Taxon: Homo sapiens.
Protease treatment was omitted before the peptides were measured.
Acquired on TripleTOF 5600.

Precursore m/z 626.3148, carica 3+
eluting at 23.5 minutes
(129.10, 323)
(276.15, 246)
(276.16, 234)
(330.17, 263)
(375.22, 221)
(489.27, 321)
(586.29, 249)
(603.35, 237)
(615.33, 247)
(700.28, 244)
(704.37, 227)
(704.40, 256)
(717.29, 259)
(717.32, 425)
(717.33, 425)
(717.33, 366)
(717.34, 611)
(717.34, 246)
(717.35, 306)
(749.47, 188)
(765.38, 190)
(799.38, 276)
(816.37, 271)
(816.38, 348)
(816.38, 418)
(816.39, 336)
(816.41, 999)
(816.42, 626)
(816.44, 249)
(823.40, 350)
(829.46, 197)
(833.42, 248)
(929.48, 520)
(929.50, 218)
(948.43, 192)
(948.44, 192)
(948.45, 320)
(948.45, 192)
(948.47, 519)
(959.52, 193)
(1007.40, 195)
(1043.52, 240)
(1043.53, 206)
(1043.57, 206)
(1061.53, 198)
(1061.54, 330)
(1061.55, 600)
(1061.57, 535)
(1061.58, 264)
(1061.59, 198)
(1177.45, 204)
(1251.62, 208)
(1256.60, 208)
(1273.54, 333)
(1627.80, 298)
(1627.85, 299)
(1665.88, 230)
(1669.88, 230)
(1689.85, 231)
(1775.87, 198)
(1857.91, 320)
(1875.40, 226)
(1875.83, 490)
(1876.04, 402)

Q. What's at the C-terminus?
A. Residue: glutamate (E).

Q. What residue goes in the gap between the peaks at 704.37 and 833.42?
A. For a gap of 129.05, the match is glutamate (E), with residue mass 129.04.

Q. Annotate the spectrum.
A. 276.16 (y2); 330.17 (TLD internal); 375.22 (y3); 586.29 (b5); 603.35 (y5); 700.28 (b6-NH3); 704.37 (y6); 717.33 (b6); 799.38 (b7-NH3); 816.38 (y14-H2O 2+); 816.39 (b7); 816.41 (y7-NH3); 833.42 (y7); 929.48 (b8); 948.45 (y8); 1043.53 (y9-H2O); 1061.54 (y9); 1256.60 (b11-H2O)

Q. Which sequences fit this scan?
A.
1. KVDENMVIDETLDVKE	0.99

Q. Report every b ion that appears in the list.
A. b5, b6, b7 and b8.